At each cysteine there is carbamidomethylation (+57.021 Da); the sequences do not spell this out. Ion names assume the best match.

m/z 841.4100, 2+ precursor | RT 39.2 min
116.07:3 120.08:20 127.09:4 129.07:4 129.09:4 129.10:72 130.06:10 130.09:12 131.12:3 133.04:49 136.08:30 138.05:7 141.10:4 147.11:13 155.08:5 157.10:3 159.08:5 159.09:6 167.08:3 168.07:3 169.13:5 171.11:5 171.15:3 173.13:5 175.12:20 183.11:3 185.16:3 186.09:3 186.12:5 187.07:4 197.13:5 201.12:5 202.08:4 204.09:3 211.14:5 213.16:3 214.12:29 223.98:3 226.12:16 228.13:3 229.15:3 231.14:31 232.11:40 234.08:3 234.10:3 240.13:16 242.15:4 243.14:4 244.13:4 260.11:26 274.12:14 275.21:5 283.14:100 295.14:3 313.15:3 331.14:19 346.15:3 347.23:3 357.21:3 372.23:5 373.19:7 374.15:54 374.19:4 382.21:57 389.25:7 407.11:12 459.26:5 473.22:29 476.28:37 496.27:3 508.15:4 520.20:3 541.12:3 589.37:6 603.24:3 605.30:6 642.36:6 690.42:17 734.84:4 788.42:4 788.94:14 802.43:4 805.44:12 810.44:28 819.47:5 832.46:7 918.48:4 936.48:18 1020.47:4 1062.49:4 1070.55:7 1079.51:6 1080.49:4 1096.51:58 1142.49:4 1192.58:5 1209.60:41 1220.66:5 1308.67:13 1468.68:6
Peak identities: y1 at 147.11; y2 at 275.21; y3 at 389.25; y4 at 476.28; y5 at 589.37; y6 at 690.42; y7 at 805.44; y8 at 936.48; y9 at 1096.51; y10 at 1209.60; y10²⁺ at 605.30; y11 at 1308.67; y12 at 1468.68; y12²⁺ at 734.84; b2 at 214.12; b3 at 374.15; b4 at 473.22; y1-H2O at 129.10; y1-NH3 at 130.09; y3-NH3 at 372.23; y4-NH3 at 459.26; y7-NH3 at 788.42; y8-H2O at 918.48; y9-NH3 at 1079.51; y10-NH3 at 1192.58; a2 at 186.12; a3 at 346.15; internal ICV at 373.19; internal CMD at 407.11; internal CMDT at 508.15; Imm-C(cam) at 133.04
Candidate peptides: {"(carb)-GICVICMDTISNKK": "99%"}
Modified residues: carbamylation on the N-terminus
Elemental formula: C68H120N20O23S3
Mass error: +3.4 ppm
Matched intensity: 45%
Source protein: E3 ubiquitin-protein ligase DTX3L (DTX3L, Q8TDB6)
Residues: 559-572
Observed mass: 1680.805 Da

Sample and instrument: The sample analysed here came from Homo sapiens. Conditions of this sample: material: lung tissue; clinical group: lung squamous cell carcinoma tumor; method: label-free LC-MS/MS, Q Exactive, basic reversed-phase fractionation; fraction: bRPLC fraction 01. Protease used: trypsin. The technique used to fragment the peptides was HCD.